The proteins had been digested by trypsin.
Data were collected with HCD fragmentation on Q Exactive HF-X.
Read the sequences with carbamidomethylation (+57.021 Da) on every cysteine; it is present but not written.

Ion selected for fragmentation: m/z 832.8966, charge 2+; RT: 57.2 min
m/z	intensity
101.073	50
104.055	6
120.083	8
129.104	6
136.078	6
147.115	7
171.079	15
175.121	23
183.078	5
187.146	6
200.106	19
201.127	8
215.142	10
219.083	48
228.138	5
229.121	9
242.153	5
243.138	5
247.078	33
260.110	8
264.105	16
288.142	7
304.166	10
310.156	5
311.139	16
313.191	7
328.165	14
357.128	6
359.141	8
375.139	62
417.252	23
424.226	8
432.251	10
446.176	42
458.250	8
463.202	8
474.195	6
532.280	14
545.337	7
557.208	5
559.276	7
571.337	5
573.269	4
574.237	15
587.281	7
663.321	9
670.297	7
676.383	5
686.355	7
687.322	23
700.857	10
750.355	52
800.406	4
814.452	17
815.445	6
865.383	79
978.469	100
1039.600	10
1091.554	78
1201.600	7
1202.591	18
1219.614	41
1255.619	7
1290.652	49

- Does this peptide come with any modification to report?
  No, there is none to report.

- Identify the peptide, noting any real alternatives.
  DMQAQLLDSMDLER (99%)

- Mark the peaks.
  101.073 (immonium Q), 104.055 (immonium M), 175.121 (y(1)), 200.106 (internal-QA), 201.127 (internal-LD-28), 215.142 (internal-LE-28), 219.083 (a(2)), 229.121 (internal-LD), 242.153 (internal-QL), 243.138 (internal-LE), 247.078 (b(2)), 260.110 (internal-MQ), 304.166 (y(2)), 313.191 (internal-AQL), 328.165 (internal-QAQ), 357.128 (b(3)-18), 375.139 (b(3)), 417.252 (y(3)), 446.176 (b(4)), 532.280 (y(4)), 557.208 (b(5)-17), 574.237 (b(5)), 663.321 (y(5)), 670.297 (b(6)-17), 687.322 (b(6)), 700.857 (y(12)-18^2), 750.355 (y(6)), 800.406 (b(7)), 865.383 (y(7)), 978.469 (y(8)), 1091.554 (y(9)), 1201.600 (y(10)-18), 1202.591 (y(10)-17), 1219.614 (y(10)), 1290.652 (y(11))

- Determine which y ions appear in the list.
  y1, y2, y3, y4, y5, y6, y7, y8, y9, y10 and y11.

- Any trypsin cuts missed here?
  None.

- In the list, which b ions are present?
  b2, b3, b4, b5, b6 and b7.

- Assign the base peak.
  m/z 978.469 is y(8): the last 8 residues (LDSMDLER), charge 1+.